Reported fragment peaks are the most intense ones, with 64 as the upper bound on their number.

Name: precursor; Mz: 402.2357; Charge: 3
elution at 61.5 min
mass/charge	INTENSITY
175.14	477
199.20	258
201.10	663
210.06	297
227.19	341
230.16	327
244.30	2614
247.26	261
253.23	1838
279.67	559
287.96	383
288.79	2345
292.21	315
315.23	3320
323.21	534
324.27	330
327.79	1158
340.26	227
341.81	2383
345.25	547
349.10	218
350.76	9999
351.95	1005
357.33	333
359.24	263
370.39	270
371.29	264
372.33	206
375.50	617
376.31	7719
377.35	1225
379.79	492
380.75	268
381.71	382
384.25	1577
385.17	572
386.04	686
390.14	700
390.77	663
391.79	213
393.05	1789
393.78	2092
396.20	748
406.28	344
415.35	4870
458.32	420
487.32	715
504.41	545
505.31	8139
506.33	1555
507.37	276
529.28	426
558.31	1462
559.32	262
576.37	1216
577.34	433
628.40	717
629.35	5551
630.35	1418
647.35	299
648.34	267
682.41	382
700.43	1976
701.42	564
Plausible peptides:
1. (tmt)-PSNTAEK(tmt), uncertain
2. (tmt)-DNAVAEK(tmt), outside chance
The fragments do not clearly separate these candidates.
Peak assignments (first sequence): {"376.31": "y1 +K(tmt)", "505.31": "y2 +E", "253.23": "y2++", "576.37": "y3 +A", "288.79": "y3++", "629.35": "b4", "315.23": "b4++", "700.43": "b5 +A", "350.76": "b5++", "415.35": "b6++ +E", "487.32": "y2-H2O", "558.31": "y3-H2O", "341.81": "b5-H2O++", "377.35": "y1 iso1", "506.33": "y2 iso1", "577.34": "y3 iso1", "630.35": "b4 iso1", "701.42": "b5 iso1"}

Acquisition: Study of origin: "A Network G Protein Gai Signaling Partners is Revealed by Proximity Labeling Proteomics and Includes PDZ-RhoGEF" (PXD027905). The sample derives from Homo sapiens. Enzymatic digestion was performed using trypsin. Which instrument and fragmentation? Orbitrap Fusion and CID. Fragment masses are of low resolution, good to about 0.5 m/z.